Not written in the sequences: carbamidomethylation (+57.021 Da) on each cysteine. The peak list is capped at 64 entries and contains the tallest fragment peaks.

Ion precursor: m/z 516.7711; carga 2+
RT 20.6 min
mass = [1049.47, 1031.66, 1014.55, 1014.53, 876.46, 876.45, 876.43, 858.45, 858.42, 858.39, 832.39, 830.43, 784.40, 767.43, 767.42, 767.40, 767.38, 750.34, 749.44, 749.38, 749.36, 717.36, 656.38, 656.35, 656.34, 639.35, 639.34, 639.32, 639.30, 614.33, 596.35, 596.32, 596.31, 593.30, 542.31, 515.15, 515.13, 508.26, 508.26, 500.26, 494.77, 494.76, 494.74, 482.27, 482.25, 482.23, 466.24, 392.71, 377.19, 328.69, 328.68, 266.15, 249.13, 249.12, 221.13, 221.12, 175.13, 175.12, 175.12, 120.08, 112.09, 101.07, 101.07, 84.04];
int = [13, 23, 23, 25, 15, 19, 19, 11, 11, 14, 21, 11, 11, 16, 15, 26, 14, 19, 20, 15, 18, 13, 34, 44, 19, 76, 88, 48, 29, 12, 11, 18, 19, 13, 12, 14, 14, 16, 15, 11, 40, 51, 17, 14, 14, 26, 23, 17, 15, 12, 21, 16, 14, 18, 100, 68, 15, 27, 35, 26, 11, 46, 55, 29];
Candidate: TFQPNNRR, probability 0.90
Mods: none
Elemental formula: C43H69N17O13
Precursor error: +1.5 ppm
Share of listed intensity explained: 27%
Neutral mass: 1031.528 Da
Residues whose order the peaks leave open: P4-R7
Fragment assignments:
175.12  y1
656.35  y5
328.68  y5^2
784.40  y6
392.71  y6^2
466.24  y7^2
377.19  b3
858.42  b7
639.34  y5-NH3
767.40  y6-NH3
221.12  a2
508.26  parent-NH3^2
84.04  imm. Q-NH3
112.09  imm. R-NH3
120.08  imm. F

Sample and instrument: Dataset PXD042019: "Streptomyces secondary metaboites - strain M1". The analysed material came from Streptomyces globisporus. Sample details: strain: M1 (rhizosphere isolate); material: mycelium (intracellular proteins); time: 3 days; extract: tryptic/Lys-C peptides of TCA-precipitated protein. Proteins were cut into peptides with trypsin. Instrument = TripleTOF 5600.